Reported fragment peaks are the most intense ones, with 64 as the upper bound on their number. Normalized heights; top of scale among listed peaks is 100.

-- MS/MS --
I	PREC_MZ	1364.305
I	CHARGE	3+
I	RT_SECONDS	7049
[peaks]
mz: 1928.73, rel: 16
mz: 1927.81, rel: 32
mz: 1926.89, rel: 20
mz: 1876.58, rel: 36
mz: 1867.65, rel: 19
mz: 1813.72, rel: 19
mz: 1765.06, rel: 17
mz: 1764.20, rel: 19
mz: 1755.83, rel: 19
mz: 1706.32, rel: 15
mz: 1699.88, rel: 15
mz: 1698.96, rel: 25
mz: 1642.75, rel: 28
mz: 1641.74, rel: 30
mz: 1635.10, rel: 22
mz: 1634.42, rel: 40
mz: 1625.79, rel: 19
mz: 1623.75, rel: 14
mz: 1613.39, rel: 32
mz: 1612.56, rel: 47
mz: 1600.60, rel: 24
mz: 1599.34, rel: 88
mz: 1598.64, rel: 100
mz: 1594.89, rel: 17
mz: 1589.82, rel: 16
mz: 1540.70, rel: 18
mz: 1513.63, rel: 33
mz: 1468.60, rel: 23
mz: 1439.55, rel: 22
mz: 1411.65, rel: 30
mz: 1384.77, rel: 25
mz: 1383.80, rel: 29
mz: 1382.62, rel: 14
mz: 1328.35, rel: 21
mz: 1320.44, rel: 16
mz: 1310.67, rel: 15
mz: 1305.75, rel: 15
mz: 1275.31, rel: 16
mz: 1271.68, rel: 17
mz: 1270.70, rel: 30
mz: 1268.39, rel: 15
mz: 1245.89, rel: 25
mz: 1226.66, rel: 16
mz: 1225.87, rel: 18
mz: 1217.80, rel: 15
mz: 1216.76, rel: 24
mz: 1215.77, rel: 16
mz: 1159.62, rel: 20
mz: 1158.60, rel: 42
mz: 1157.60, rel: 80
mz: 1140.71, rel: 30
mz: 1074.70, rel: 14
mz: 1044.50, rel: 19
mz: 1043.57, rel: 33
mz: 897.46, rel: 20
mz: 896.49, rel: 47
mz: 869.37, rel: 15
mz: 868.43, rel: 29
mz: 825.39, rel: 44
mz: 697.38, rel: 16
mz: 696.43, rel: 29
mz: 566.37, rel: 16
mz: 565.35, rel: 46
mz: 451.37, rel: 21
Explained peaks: 451.37 [y1 +K[TMTpro]] | 565.35 [y2 +N] | 696.43 [y3 +M] | 825.39 [y4 +E] | 896.49 [y5 +A] | 1043.57 [y6 +F] | 1157.60 [y7 +N] | 1270.70 [y8 +L] | 1383.80 [y9 +L] | 1225.87 [y19^2+] | 1513.63 [y24^2+] | 1612.56 [y26^2+ +PT] | 868.43 [b8] | 1310.67 [b12] | 1439.55 [b13 +E] | 1540.70 [b14 +T] | 1641.74 [b15 +T] | 1813.72 [b17 +GD] | 1926.89 [b18 +I] | 1598.64 [b29^2+] | 1764.20 [b32^2+ +AEM] | 1216.76 [y19-H2O^2+] | 1623.75 [b15-H2O] | 566.37 [y2 iso1] | 697.38 [y3 iso1] | 869.37 [b8 iso1] | 897.46 [y5 iso1] | 1044.50 [y6 iso1] | 1158.60 [y7 iso1] | 1271.68 [y8 iso1] | 1384.77 [y9 iso1] | 1642.75 [b15 iso1]
Likeliest peptide: NILPDEGEPTDEETTGDISDSMDFVLLNFAEMNK[TMTpro]
Confidence: 0.99
Runners-up: none found
Calculated mass: 4089.8883 Da
Share of listed intensity explained: 57%
Cleavages seen: 17 of 33
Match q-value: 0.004
Source protein: Vacuolar protein sorting-associated protein 35 (VPS35, Q96QK1)
Location: 159-192
Neutral mass: 4089.893 Da

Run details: Species: Homo sapiens. Experimental condition: material: retina (macular punch inferior to fovea); mixed in multiplex: post-mortem interval 12 h and 18 h, 7 donors; fraction: high pH fraction 22% acetonitrile. Enzymatic digestion was performed using trypsin. Spectra were acquired by CID fragmentation; the instrument was Orbitrap Eclipse. Fragments were measured at unit resolution, so match them within 0.5 m/z.